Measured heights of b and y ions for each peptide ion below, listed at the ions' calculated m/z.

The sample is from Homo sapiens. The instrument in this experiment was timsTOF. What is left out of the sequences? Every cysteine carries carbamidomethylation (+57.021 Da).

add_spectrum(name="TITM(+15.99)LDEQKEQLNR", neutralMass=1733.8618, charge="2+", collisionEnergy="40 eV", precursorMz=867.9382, ms2=[(402.246, 16, "y3"), (530.305, 100, "y4"), (820.376, 23, "b7"), (1159.570, 22, "y9"), (1272.654, 32, "y10")])

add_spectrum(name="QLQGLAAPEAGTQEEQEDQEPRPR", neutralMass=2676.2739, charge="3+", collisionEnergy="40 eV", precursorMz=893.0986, ms2=[(242.150, 47, "b2"), (370.208, 83, "b3"), (540.314, 36, "b5"), (611.351, 83, "b6"), (682.388, 28, "b7"), (782.427, 54, "y6"), (849.888, 55, "y14++"), (885.406, 44, "y15++"), (998.454, 94, "y17++"), (1033.972, 100, "y18++"), (1069.491, 57, "y19++"), (1126.033, 32, "y20++"), (1154.544, 47, "y21++"), (1154.555, 48, "y9"), (1218.573, 35, "y22++"), (1412.640, 15, "y11")])

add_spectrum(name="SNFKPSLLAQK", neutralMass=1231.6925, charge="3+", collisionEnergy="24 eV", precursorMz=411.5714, ms2=[(346.208, 72, "y3"), (378.734, 52, "y7++"), (459.293, 100, "y4"), (572.377, 29, "y5"), (573.338, 29, "y10++"), (659.409, 37, "y6"), (661.330, 31, "b6"), (756.461, 38, "y7"), (774.414, 53, "b7")])

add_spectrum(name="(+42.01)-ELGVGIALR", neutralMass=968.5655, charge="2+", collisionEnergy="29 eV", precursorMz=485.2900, ms2=[(285.145, 24, "b2"), (342.166, 29, "b3"), (359.240, 38, "y3"), (472.324, 23, "y4"), (498.256, 30, "b5"), (529.346, 100, "y5"), (628.414, 54, "y6"), (685.436, 83, "y7"), (798.520, 24, "y8")])

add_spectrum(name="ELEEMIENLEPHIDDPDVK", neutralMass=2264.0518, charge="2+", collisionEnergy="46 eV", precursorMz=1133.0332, ms2=[(458.261, 100, "y4"), (501.219, 30, "b4"), (988.429, 37, "b8"), (1035.510, 38, "y9"), (1101.513, 35, "b9"), (1230.556, 31, "b10")])

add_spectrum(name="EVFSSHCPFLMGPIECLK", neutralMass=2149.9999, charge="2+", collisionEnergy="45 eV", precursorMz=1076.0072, ms2=[(376.187, 48, "b3"), (420.228, 100, "y3"), (549.270, 63, "y4"), (687.310, 27, "b6"), (759.407, 39, "y6"), (816.428, 42, "y7"), (847.340, 39, "b7"), (947.469, 33, "y8"), (1060.553, 38, "y9"), (1091.462, 35, "b9"), (1204.546, 45, "b10"), (1207.621, 46, "y10"), (1304.674, 56, "y11"), (1335.586, 22, "b11"), (1464.705, 37, "y12")])